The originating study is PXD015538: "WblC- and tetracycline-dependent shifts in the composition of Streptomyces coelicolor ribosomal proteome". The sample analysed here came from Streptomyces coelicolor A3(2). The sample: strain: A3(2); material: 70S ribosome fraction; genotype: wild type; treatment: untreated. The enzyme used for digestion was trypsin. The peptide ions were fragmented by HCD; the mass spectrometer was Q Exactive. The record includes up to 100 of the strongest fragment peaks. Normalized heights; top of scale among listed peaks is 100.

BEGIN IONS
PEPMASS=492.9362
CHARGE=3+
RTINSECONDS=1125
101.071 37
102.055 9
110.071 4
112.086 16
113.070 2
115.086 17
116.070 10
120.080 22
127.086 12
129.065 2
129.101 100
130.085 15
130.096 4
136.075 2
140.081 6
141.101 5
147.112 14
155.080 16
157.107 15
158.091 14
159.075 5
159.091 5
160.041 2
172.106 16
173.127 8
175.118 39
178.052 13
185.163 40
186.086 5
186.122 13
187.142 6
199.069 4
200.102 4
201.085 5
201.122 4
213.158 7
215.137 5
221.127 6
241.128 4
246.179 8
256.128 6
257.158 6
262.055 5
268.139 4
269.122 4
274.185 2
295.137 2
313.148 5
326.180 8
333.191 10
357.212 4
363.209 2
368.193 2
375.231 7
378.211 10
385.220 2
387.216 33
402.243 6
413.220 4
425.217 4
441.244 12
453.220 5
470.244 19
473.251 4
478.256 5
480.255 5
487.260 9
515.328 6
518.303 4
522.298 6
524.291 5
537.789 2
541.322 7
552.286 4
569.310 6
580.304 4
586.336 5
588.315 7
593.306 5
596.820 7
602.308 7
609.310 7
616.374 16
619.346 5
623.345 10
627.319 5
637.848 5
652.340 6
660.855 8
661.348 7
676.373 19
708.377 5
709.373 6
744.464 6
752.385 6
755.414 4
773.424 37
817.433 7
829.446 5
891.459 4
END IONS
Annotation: Q immonium at 101.071 | E immonium at 102.055 | R-NH3 immonium at 112.086 | F immonium at 120.080 | y1-H2O+ at 157.107 | y1-NH3+ at 158.091 | y1+ at 175.118 | GAG internal at 186.086 | y2-NH3+ at 257.158 | b2-NH3+ at 268.139 | y2+ at 274.185 | b7++ at 363.209 | y3+ at 375.231 | b4+ at 413.220 | b5-NH3+ at 453.220 | b5+ at 470.244 | b9++ at 478.256 | precursor-NH3+++ at 487.260 | y4+ at 522.298 | b6-NH3+ at 552.286 | b6+ at 569.310 | b11-H2O++ at 593.306 | y11++ at 596.820 | b11++ at 602.308 | y5+ at 623.345 | y12-NH3++ at 652.340 | y12++ at 660.855 | b7-NH3+ at 708.377 | y6+ at 752.385 | y7-NH3+ at 891.459
Proposed sequence: RQGAGVRETFTVR, 0.99
Mods: none; Precursor error: -6.0 ppm; Explained intensity: 31%; Bonds covered: 11 of 12; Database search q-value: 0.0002; Protein match: Large ribosomal subunit protein bL19 (rplS, P0A477); Residues: 50-62
Probable co-eluting peptide: IVPGTGKWK [z=2] - y1+ at 147.112 | b2+ at 213.158 | y2+ at 333.191 | y4+ at 518.303 | y5+ at 619.346 | y6+ at 676.373 | y7+ at 773.424